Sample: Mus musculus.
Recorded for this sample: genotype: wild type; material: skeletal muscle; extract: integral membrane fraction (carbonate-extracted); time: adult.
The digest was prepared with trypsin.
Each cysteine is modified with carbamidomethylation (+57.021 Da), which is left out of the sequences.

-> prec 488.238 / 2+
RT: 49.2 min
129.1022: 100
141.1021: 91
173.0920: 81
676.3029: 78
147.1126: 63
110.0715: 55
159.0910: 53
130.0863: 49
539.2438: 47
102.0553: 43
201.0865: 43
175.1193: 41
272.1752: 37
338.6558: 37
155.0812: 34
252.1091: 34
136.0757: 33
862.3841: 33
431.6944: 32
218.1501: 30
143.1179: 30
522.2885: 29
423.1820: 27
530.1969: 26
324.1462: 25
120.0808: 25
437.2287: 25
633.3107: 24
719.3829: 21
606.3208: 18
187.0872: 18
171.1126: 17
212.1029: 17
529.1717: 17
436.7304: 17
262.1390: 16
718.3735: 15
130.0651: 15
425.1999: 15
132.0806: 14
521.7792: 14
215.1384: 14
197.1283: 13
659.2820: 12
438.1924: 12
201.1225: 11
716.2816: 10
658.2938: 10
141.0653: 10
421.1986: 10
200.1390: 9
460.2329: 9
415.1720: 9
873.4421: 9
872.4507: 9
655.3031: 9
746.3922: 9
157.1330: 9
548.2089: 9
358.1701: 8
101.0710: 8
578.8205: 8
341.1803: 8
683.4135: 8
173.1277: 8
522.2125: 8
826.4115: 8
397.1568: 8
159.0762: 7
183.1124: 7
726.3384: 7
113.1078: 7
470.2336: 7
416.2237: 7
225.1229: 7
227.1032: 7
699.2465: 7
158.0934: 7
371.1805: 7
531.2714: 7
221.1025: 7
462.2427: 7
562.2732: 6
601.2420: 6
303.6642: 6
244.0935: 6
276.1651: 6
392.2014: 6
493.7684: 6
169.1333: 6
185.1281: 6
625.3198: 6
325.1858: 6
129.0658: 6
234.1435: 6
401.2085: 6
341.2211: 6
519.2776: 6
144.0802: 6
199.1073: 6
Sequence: IWHNYDK (99%)
Molecular formula: C46H62N12O12
Theoretical neutral mass: 974.4610 Da
Cleavages seen: 6 of 6
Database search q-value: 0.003
Protein match: Creatine kinase S-type, mitochondrial (Ckmt2, Q6P8J7)
Location: 251-257
Observed mass: 974.461 Da
Peptide ends: one end was not made by the enzyme
Residues the ladder does not order: none
Ion assignments:
147.1126: y1
262.1390: y2
425.1999: y3
539.2438: y4
676.3029: y5
338.6558: y5 2+
862.3841: y6
431.6944: y6 2+
437.2287: b3
129.1022: y1-H2O
130.0863: y1-NH3
522.2125: y4-NH3
658.2938: y5-H2O
659.2820: y5-NH3
423.1820: y6-NH3 2+
272.1752: a2
415.1720: HNY internal
530.1969: HNYD internal
110.0715: immonium H
136.0757: immonium Y
159.0910: immonium W